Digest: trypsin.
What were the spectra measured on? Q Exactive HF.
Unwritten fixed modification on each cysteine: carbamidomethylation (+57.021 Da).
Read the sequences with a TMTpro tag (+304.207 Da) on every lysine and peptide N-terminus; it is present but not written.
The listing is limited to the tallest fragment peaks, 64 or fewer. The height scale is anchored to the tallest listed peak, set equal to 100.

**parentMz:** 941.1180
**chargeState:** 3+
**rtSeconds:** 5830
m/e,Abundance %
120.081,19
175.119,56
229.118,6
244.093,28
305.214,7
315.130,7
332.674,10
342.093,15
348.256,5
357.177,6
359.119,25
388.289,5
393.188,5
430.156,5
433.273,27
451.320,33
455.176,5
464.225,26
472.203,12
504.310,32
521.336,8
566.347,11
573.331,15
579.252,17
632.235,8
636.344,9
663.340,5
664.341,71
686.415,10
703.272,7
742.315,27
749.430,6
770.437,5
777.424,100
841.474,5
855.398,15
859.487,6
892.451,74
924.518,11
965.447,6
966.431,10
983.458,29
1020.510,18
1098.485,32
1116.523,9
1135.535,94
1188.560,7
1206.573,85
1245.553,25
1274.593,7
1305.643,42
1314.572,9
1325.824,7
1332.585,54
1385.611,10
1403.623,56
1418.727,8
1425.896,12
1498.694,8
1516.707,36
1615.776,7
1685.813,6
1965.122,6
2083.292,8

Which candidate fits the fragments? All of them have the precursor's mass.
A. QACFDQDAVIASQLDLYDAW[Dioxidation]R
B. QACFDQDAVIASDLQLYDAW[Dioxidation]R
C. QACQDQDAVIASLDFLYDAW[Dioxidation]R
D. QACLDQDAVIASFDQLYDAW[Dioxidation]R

QACLDQDAVIASFDQLYDAW[Dioxidation]R, choice D. Matches among the b and y ions: 9 for A, 10 for B, 9 for C and 24 for D.

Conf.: highly likely
Explained peaks:
777.424: b4
1135.535: b7
1206.573: b8
892.451: b5
664.341: b3
1403.623: y11
175.119: y1
1332.585: y10
1305.643: b9
1516.707: y12
1098.485: y8
504.310: b2
983.458: y7
244.093: int DQ
742.315: y5
433.273: b1
464.225: y3
359.119: int DQD
1245.553: y9
120.081: F immonium
1020.510: b6
579.252: y4
855.398: y6
472.203: int LDQD
1385.611: y11-H2O
966.431: y7-NH3
1314.572: y10-H2O
636.344: a3
1418.727: b10
1498.694: y12-H2O
1615.776: y13
305.214: intact tag
315.130: int QDA
1188.560: b8-H2O
749.430: a4
357.177: int LDQ
229.118: int LD
965.447: y16^2
393.188: y2
430.156: int DQDA